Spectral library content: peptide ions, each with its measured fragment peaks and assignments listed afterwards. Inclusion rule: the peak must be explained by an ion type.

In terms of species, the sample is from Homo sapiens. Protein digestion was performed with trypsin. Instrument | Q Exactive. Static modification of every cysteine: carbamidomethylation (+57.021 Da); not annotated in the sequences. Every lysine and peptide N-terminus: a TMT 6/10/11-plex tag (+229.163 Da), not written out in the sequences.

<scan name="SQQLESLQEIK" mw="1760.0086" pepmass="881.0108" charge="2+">
<mz>230.170 289.208 317.202 376.276 445.263 489.358 545.332 573.315 746.469 815.454 902.475 1075.606 1272.661</mz>
<intensity>999 191 265 370 113 103 53 169 61 70 89 66 109</intensity>
<annotation>"intact tag" "a1" "b1" "y1" "b2" "y2" "a3" "b3" "y4" "b5" "b6" "y7" "b9"</annotation>
</scan>
Confidence in the match: secure, 99%

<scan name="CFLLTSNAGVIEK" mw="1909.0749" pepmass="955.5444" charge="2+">
<mz>230.170 362.206 376.275 390.201 505.323 509.275 537.269 618.402 622.358 650.353 717.477 763.437 864.487 1147.657</mz>
<intensity>999 295 422 629 84 223 484 65 146 367 58 180 85 75</intensity>
<annotation>"intact tag" "a1" "y1" "b1" "y2" "a2" "b2" "y3" "a3" "b3" "y4" "b4" "b5" "y9"</annotation>
</scan>
Confidence in the match: secure, 99%

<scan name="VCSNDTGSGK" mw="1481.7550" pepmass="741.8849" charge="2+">
<mz>230.170 301.243 329.238 376.275 433.296 461.274 477.138 489.268 520.330 576.306 577.351 660.385 678.397 690.339 732.884 733.377 793.421 805.371 906.419 907.454 963.444 994.502 1107.486 1137.505 1154.526</mz>
<intensity>999 291 309 107 106 27 16 113 26 23 139 19 293 54 35 79 55 299 34 24 21 53 25 18 170</intensity>
<annotation>"intact tag" "a1" "b1" "y1" "y2" "a2" "int. CSND" "b2" "y3" "b3" "y4" "y5-H2O" "y5" "b4" "prec-H2O^2" "prec-NH3^2" "y6" "b5" "b6" "y7" "b7" "y8" "b9" "y9-NH3" "y9"</annotation>
</scan>
Confidence in the match: secure, 99%